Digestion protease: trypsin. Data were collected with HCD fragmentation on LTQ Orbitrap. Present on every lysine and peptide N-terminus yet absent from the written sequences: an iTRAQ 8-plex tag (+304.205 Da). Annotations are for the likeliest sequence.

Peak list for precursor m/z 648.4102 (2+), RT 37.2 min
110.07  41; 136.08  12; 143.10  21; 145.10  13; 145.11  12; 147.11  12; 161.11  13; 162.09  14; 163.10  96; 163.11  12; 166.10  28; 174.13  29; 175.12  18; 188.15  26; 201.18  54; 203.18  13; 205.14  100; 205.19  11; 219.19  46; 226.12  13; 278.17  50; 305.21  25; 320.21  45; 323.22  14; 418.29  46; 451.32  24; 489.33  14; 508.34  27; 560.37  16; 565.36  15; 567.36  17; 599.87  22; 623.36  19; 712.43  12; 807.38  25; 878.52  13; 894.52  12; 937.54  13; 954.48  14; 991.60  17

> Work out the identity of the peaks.
451.32 is y1; 508.34 is y2; 623.36 is y3; 878.52 is y6; 418.29 is b1; 489.33 is b2; 560.37 is b3; 305.21 is intact tag

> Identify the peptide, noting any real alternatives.
LAALN(deam)GK 0.99

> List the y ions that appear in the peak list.
y1, y2, y3 and y6.

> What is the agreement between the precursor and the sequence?
theoretical_mz=648.4108; error=-0.9 ppm.

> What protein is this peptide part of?
Neural cell adhesion molecule 1 (NCAM1, P31836), residues 585 to 591 (other genes whose proteins hold it: 2).